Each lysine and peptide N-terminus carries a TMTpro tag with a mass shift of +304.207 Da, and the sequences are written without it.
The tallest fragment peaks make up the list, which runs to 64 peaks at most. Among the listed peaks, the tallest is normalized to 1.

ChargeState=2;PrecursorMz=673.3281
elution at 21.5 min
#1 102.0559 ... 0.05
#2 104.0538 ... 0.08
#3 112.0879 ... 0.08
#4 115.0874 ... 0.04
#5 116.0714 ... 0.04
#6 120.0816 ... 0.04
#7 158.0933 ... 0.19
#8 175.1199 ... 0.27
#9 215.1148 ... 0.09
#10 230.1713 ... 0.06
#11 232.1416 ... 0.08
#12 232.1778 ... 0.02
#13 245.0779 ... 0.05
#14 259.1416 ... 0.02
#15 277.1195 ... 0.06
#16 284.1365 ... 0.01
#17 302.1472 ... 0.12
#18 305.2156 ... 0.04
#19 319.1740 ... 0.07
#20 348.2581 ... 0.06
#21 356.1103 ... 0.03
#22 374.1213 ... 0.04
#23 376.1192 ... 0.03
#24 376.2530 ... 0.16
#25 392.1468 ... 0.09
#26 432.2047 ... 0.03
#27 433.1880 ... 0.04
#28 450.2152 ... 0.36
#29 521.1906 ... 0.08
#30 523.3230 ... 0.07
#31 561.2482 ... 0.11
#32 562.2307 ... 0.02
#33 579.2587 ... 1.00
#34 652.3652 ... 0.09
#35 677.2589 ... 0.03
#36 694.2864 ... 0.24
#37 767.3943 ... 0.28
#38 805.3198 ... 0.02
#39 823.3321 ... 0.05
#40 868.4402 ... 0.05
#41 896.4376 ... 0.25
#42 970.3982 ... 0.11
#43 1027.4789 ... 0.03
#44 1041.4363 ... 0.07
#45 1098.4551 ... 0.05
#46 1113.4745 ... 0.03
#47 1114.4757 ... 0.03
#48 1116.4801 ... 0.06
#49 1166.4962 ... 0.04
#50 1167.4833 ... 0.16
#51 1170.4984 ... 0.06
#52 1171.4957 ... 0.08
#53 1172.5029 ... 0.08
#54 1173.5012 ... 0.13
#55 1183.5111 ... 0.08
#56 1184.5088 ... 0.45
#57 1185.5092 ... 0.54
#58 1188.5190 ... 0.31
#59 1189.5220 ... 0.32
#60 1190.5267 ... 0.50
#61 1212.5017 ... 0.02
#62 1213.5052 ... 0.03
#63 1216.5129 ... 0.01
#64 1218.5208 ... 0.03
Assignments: 175.1199 = y1 | 232.1416 = y2 | 319.1740 = y3 | 450.2152 = y4 | 579.2587 = y5 | 694.2864 = y6 | 823.3321 = y7 | 970.3982 = y8 | 376.2530 = b1 | 523.3230 = b2 | 652.3652 = b3 | 767.3943 = b4 | 896.4376 = b5 | 1027.4789 = b6 | 158.0933 = y1-NH3 | 215.1148 = y2-NH3 | 302.1472 = y3-NH3 | 432.2047 = y4-H2O | 433.1880 = y4-NH3 | 561.2482 = y5-H2O | 562.2307 = y5-NH3 | 677.2589 = y6-NH3 | 805.3198 = y7-H2O | 348.2581 = a1 | 868.4402 = a5 | 245.0779 = ED internal | 277.1195 = FE internal | 356.1103 = EDE-H2O internal | 374.1213 = EDE internal | 376.1192 = DEM internal | 392.1468 = FED internal | 521.1906 = FEDE internal | 102.0559 = immonium E | 104.0538 = immonium M | 112.0879 = immonium R-NH3 | 120.0816 = immonium F | 305.2156 = whole tag
Interpretation: AFEDEMSGR (prob. 99%)
Modified residues: only the fixed ones | Formula: C50[13C]7H89N13[15N]2O20S | Matched intensity: 58% | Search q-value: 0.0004 | Protein: Spectrin beta chain, non-erythrocytic 1 (Sptbn1, Q62261) | Location: 682-690 | Species: Mus musculus

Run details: The sample is from Mus musculus. The sample: run type: fraction series; material: white adipose tissue; fraction: basic pH reverse phase fraction 12. Protein cleavage by trypsin. How were the spectra acquired? On Q Exactive HF, using HCD.